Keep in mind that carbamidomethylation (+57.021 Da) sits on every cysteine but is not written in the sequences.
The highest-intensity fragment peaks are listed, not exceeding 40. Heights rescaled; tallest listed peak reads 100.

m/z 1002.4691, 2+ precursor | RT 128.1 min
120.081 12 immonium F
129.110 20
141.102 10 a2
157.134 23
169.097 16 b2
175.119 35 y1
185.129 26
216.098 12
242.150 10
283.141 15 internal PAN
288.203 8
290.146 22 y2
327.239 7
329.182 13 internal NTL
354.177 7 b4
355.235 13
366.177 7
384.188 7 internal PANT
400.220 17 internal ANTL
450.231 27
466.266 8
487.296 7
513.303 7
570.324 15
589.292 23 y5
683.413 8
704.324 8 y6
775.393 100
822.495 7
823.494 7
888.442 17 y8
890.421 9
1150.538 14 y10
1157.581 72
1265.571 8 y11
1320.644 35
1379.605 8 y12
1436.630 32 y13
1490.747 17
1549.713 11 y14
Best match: APANTLGNDFDLADALDDR
Chance of being right: 99%
Elemental formula: C84H130N24O33
Monoisotopic mass: 2002.9232 Da
Precursor error: +0.2 ppm
Bond coverage: 12 of 18
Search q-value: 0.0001
Organism: Homo sapiens
Residues the ladder does not order: A1-P2, A3-N4, F10-D11, L12-A13, A15-D17

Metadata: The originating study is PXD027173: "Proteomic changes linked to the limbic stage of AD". Taxon: Homo sapiens. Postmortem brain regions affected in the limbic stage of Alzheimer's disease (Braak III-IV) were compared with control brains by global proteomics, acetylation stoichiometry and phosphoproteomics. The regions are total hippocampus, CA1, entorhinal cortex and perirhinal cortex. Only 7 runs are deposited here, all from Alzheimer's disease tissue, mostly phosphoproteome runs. Recorded for this sample: material: brain tissue, entorhinal cortex; clinical group: Alzheimer's disease (Braak stage III-IV); extract: NAS-d3 chemical acetylation, unenriched peptides (global proteome and acetylome). Protease used: trypsin. Fragmentation: HCD; instrument: Q Exactive HF.